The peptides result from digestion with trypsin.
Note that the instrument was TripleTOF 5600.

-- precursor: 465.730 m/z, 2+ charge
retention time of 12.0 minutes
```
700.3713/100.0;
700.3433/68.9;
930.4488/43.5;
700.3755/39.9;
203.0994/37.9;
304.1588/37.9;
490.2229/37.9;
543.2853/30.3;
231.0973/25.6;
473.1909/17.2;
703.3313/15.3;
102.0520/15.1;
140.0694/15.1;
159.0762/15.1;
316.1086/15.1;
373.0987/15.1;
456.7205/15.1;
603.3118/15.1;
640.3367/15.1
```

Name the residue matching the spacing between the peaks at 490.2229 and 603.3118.
Delta = 113.0889; match: leucine or isoleucine (L/I) (residue mass 113.0841).

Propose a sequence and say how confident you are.
TEPIGEER - 0.99

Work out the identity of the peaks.
- 700.37: y6
- 930.45: precursor
- 203.10: a2
- 304.16: y2
- 490.22: y4
- 231.10: b2
- 473.19: y4-NH3
- 456.72: precursor-H2O²⁺
- 603.31: y5

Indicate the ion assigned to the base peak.
For m/z 700.3713, the assignment is y6: the last 6 residues (PIGEER), charge 1+.

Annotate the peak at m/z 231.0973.
m/z 231.0973 represents b2, namely the first 2 residues (TE), charge 1+.